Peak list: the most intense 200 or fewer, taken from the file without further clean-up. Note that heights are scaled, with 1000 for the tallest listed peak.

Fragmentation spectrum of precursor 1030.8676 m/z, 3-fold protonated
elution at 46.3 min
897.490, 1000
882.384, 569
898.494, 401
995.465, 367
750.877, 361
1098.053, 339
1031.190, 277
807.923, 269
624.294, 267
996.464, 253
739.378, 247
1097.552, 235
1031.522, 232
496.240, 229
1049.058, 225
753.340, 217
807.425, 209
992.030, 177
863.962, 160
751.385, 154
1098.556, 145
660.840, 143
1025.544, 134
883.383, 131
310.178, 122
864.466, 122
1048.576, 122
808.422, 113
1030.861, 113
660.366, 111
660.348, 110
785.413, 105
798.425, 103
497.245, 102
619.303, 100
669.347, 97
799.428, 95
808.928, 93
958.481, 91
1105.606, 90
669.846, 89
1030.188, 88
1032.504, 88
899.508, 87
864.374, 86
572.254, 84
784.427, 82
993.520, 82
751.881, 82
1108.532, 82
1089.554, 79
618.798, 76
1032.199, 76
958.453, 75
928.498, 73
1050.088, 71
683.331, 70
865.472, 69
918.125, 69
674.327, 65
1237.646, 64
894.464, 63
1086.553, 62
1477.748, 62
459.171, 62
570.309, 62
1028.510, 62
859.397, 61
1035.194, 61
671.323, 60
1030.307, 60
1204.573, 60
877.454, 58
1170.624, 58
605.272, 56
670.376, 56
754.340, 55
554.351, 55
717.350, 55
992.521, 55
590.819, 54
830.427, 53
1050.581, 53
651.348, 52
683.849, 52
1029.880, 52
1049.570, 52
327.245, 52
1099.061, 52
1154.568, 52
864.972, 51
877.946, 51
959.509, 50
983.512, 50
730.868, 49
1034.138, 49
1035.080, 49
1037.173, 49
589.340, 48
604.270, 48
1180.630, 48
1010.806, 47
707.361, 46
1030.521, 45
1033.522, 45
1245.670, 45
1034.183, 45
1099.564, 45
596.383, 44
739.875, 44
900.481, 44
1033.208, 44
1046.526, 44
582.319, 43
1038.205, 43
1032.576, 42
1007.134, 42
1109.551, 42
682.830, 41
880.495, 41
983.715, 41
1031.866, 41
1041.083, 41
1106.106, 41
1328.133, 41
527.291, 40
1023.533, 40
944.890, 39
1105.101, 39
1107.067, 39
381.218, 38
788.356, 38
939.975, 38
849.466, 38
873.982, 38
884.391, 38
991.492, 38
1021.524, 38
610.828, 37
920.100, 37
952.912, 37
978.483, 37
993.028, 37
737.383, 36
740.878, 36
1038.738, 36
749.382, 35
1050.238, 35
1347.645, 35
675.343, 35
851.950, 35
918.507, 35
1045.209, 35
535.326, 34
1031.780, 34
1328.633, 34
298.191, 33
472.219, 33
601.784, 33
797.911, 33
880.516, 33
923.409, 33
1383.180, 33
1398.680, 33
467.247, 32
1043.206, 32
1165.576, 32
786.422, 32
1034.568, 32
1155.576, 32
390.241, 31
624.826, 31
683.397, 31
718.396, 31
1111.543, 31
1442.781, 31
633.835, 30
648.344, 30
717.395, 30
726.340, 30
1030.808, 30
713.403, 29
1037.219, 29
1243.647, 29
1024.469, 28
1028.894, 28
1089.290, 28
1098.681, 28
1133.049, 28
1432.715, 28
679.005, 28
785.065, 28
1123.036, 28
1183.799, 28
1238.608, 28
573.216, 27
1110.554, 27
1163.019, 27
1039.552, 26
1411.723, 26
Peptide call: LLVIDEDVPGGASAYILQQILEEQDAYK, very strong, 99%
Modified residues: none
Bond coverage: 18 of 27
Measured neutral mass: 3089.581 Da
Order taken from the database: I4-D5, P9-A14, Y15-I16, Y27-K28
Annotation: 310.178 -> y2; 381.218 -> y3; 459.171 -> internal-DEDV; 496.240 -> y4; 497.245 -> y4 13C; 554.351 -> b5; 618.798 -> y10^2+; 619.303 -> y10^2+ 13C; 624.294 -> y5; 674.327 -> y11-NH3^2+; 682.830 -> y11^2+; 683.397 -> b6; 730.868 -> y12-NH3^2+; 739.378 -> y12^2+; 739.875 -> y12^2+ 13C; 753.340 -> y6; 754.340 -> y6 13C; 798.425 -> b7; 799.428 -> b7 13C; 864.374 -> y7-H2O; 877.454 -> y14^2+; 882.384 -> y7; 883.383 -> y7 13C; 884.391 -> y7 13C2; 897.490 -> b8; 898.494 -> b8 13C; 983.512 -> y17-NH3^2+; 995.465 -> y8; 996.464 -> y8 13C; 1030.861 -> p^3+; 1031.190 -> p^3+ 13C; 1031.522 -> p^3+ 13C2; 1097.552 -> y20^2+; 1098.053 -> y20^2+ 13C; 1098.556 -> y20^2+ 13C2; 1099.061 -> y20^2+ 13C3; 1108.532 -> y9; 1347.645 -> y11-NH3; 1383.180 -> y25^2+; 1432.715 -> y26^2+; 1477.748 -> y12

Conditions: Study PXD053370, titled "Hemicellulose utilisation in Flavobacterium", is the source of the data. organism=Flavobacterium sp. F52. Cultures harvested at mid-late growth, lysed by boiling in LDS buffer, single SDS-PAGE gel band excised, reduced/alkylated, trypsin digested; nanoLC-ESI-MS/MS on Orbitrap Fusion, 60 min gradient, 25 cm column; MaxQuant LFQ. The sample: strain: DSM2064 (UW101); material: whole cells; medium: minimal A medium with glucose. The enzyme used for digestion was trypsin. Spectra were acquired on Orbitrap Fusion.